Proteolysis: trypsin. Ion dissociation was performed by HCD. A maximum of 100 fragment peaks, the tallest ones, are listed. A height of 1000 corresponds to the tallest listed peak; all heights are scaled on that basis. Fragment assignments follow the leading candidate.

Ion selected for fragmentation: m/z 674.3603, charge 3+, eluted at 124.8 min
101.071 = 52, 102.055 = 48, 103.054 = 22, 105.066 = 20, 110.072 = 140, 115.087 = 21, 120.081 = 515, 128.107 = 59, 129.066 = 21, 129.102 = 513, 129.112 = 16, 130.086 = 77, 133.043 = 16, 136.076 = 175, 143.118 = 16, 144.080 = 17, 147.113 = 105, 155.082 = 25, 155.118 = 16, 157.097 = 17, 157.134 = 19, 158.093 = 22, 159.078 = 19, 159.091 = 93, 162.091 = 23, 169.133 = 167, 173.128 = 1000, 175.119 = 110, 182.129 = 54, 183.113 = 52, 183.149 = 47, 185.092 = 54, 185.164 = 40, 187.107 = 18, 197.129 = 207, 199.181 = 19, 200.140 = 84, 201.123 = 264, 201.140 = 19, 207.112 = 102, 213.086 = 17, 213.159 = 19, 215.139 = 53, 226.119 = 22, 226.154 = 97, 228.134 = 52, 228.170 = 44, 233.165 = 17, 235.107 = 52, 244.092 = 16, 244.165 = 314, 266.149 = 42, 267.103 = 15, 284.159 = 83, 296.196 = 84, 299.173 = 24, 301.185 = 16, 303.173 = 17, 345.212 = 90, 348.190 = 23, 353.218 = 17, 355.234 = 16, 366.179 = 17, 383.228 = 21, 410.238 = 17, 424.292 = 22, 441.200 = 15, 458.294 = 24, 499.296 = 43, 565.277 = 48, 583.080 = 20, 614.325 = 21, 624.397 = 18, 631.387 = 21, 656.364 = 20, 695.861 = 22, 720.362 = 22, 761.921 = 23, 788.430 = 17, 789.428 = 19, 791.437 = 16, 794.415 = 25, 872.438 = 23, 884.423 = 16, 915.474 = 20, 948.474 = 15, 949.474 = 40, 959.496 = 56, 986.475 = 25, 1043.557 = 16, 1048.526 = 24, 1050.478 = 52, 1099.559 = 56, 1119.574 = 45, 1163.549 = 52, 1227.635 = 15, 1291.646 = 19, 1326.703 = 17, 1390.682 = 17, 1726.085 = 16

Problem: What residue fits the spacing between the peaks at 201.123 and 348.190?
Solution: The spacing of 147.067 matches phenylalanine (F), whose residue mass is 147.068.

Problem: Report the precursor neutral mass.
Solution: 2020.059 Da, calculated as (m/z − 1.00728) × 3.

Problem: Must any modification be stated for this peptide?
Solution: Yes, the peptide carries oxidation on M13.

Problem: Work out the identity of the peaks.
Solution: y1 +K at 147.11, y2 +P at 244.17, y3 +T at 345.21, y4 +I at 458.29, y6 +M(ox)D at 720.36, y9 +NSE at 1050.48, y10 +L at 1163.55, y11 +K at 1291.65, y12^2 +V at 695.86, b2 +SI at 201.12, b3 +F at 348.19, y1-18 at 129.10, y1-17 at 130.09, y2-18 at 226.15, y6-64 at 656.36, y8-64 at 872.44, y9-64 at 986.48, y10-64 at 1099.56, b2-18 at 183.11, a2 at 173.13, internal SP-28 at 157.10, internal PV-28 at 169.13, internal SP at 185.09, internal PV at 197.13, internal LN-28 at 200.14, internal FS-28 at 207.11, internal IT at 215.14, internal LN at 228.13, internal VK at 228.17, internal FS at 235.11, internal SPV-18 at 266.15, internal SPV at 284.16, internal PVV at 296.20, internal SPVV at 383.23, internal PVVK at 424.29, imm(E) at 102.06, imm(F) at 120.08

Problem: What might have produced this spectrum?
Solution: SIFSPVVKLNSEM(ox)DITPK, confident

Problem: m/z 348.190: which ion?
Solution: m/z 348.190: b3, the first 3 residues (SIF), charge 1+.

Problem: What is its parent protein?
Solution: Myoferlin (MYOF, Q9NZM1), residues 1230 to 1247.